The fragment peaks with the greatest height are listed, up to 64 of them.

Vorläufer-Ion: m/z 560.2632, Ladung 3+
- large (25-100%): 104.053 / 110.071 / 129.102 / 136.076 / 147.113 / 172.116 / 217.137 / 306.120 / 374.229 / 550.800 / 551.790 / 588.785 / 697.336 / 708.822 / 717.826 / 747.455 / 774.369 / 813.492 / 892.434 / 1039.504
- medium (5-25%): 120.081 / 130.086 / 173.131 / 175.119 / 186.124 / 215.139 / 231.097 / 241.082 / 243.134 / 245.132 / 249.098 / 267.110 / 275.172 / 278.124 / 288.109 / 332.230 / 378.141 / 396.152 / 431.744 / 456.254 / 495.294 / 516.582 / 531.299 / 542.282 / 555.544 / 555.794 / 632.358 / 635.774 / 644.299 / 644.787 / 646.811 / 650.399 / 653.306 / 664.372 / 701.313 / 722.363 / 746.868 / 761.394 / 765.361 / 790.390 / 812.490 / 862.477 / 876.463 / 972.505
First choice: MLEEHFMEHYGKK (0.99)
Modifications: none | Formula: C75H111N19O21S2 | Error: +2.0 ppm | Intensity explained: 57% | Backbone bonds with an ion: 11 of 12 | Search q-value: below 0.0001 | From protein: Type III restriction protein res subunit (Amuc_1522, B2ULF6) | Protein's organism: Akkermansia muciniphila
Peaks accounted for:
104.053,imm M
110.071,imm H
120.081,imm F
129.102,y1-H2O
130.086,y1-NH3
136.076,imm Y
147.113,y1
186.124,internal GK
215.139,internal LE-CO
217.137,a2
243.134,internal LE
245.132,b2
249.098,internal EH-H2O
267.110,internal EH
332.230,y3
378.141,internal EEH-H2O
396.152,internal EEH
495.294,y4
516.582,y12^3
588.785,y9^2
632.358,y5
644.299,y10-H2O^2
644.787,y10-NH3^2
653.306,y10^2
708.822,y11-H2O^2
717.826,y11^2
761.394,y6
765.361,y12-H2O^2
774.369,y12^2
892.434,y7
1039.504,y8

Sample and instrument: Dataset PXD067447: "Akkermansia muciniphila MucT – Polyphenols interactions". organism=Akkermansia muciniphila ATCC BAA-835. Conditions of this sample: strain: MucT (ATCC BAA-835); material: cells; medium: basal medium; treatment: vehicle control; time: 12 h. Peptides were produced with trypsin as the protease. For these measurements the instrument was Orbitrap Exploris 480 and fragmentation was done by HCD.